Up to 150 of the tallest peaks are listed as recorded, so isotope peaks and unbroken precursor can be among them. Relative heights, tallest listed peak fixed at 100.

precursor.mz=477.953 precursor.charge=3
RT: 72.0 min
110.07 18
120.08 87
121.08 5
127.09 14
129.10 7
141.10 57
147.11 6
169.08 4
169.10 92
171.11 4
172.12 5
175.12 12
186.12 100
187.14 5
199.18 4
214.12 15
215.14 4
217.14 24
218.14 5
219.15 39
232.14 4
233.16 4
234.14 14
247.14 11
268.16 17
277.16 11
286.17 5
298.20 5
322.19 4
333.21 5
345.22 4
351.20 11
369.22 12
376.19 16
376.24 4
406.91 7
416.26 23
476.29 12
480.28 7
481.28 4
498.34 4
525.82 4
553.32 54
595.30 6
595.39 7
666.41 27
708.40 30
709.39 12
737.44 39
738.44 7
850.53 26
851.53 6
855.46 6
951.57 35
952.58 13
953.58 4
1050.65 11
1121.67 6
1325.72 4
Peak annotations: 175.12 = y(1) +R, 232.14 = y(2) +G, 345.22 = y(3) +L, 416.26 = y(4) +A, 553.32 = y(5) +H, 277.16 = y(5)++, 666.41 = y(6) +I, 737.44 = y(7) +A, 369.22 = y(7)++, 850.53 = y(8) +L, 951.57 = y(9) +T, 476.29 = y(9)++, 1050.65 = y(10) +V, 525.82 = y(10)++, 1121.67 = y(11) +A, 406.91 = y(12)+++ +P, 214.12 = b(2) +NV, 186.12 = a(2), 141.10 = int PA-CO, 169.10 = int PA, 171.11 = int AV, 187.14 = int TL-CO, 215.14 = int TL, 268.16 = int VPA, 286.17 = int TLA, 110.07 = immonium H, 738.44 = y(7) 13C, 851.53 = y(8) 13C, 952.58 = y(9) 13C, 953.58 = y(9) 13C2
Peptide call: NVPAVTLAIHALGR - 0.99
Modifications: none
Theoretical neutral mass: 1430.8358 Da
Cleavages seen: 12 of 13
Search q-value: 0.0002
From protein: Calponin-homology (CH) domain-containing protein (DPMN_044802, A0A9D4HZ24)
Position in protein: 100-113
Precursor neutral mass: 1430.837 Da

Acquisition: organism=Dreissena polymorpha. The protein sample was treated with trypsin for digestion. The instrument used was Q Exactive HF.